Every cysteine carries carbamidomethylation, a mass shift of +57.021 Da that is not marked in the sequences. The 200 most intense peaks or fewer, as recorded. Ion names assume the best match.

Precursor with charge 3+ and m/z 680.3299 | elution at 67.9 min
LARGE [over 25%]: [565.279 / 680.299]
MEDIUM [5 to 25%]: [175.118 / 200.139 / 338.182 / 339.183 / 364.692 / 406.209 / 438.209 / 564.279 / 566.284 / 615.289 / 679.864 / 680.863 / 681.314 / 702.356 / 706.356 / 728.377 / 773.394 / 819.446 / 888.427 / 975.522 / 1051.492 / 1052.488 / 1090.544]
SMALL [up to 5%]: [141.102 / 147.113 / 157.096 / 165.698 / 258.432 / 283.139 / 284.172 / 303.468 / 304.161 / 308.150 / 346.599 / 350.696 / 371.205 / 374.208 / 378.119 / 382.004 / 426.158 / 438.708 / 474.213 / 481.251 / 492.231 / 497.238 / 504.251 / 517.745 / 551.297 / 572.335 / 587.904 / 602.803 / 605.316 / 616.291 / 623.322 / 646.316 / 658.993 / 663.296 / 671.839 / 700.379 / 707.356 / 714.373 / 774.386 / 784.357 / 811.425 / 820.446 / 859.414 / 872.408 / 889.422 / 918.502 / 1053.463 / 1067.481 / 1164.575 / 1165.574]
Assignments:
147.113 → y1 +K
284.172 → y2 +H
371.205 → y3 +S
702.356 → y6 +SMI
773.394 → y7 +A
888.427 → y8 +D
1051.492 → y9 +Y
1164.575 → y10 +L
615.289 → b6
308.150 → b6²⁺
728.377 → b7 +I
364.692 → b7²⁺
438.209 → b8²⁺ +M(ox)
551.297 → b6-CH4SO
700.379 → a7
283.139 → GPQ internal
338.182 → ISH internal
374.208 → IM(ox)L internal
438.708 → b8²⁺ iso1
616.291 → b6 iso1
1052.488 → y9 iso1
1165.574 → y10 iso1
Best match: M(ox)GKGPQIM(ox)LYDASMISHK - 0.99
Mods: oxidation on M1 and oxidation on M8; Calculated mass: 2037.9686 Da; Precursor error: -0.4 ppm; Protein: YsdC (BATR1942_12190, A0ABN3ZCD1); Location: 256-273; Organism: Bacillus atrophaeus

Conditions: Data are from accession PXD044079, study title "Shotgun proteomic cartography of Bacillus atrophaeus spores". Species: Bacillus atrophaeus ATCC 9372. Sample conditions: strain: ATCC 9372; material: spores; extract: SDS-PAGE single band, trypsin digest. The sample was digested using trypsin. Data acquired on Q Exactive HF.